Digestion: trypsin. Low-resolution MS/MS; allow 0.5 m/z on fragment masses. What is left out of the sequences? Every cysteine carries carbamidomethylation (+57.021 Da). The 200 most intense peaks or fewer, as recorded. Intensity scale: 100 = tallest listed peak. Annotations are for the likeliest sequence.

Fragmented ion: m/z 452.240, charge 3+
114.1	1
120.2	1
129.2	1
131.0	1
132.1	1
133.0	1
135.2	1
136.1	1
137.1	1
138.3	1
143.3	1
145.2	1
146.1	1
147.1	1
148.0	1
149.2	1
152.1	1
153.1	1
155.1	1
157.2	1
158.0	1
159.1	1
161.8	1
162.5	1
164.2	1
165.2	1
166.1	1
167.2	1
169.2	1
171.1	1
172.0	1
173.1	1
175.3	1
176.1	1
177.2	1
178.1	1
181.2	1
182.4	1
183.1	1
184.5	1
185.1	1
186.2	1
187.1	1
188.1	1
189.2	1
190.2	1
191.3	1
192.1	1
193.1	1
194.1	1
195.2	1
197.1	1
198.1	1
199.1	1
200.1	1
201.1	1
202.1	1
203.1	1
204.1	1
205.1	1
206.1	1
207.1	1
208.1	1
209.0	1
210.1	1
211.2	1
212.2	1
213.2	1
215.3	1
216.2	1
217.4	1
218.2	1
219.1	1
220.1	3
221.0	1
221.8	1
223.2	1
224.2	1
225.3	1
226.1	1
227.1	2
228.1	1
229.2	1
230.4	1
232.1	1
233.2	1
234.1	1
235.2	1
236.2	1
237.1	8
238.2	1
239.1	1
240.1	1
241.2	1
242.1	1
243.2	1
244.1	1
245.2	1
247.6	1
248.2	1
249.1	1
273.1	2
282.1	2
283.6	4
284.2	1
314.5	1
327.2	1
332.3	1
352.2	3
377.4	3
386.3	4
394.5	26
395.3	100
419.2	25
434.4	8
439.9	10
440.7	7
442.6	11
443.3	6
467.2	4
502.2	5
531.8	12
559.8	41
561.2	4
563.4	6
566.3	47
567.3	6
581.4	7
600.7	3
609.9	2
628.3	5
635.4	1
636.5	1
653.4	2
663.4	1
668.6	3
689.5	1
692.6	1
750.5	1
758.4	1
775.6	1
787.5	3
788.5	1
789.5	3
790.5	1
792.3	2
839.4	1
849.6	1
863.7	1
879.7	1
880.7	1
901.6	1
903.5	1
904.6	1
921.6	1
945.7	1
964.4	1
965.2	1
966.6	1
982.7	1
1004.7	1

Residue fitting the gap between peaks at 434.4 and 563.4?
The distance between the peaks is 129.0, which fits the residue mass of glutamate (E), 129.0.

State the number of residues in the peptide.
11 residues long.

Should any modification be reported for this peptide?
Yes, specifically a heavy SILAC label on R10 and a heavy SILAC label on K11.

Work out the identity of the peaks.
395.3 y6^2, 566.3 b5, 559.8 y9^2, 419.2 y10^3, 237.1 b2, 434.4 y3, 567.3 b5 iso1, 563.4 y4, 502.2 y8^2, 628.3 y10^2, 386.3 y6-H2O^2, 283.6 b5^2, 789.5 y6, 352.2 b3, 600.7 b10^2, 790.5 y6 iso1

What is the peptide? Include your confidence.
VHDVDPEELR(+10.01)K(+8.01) (99%)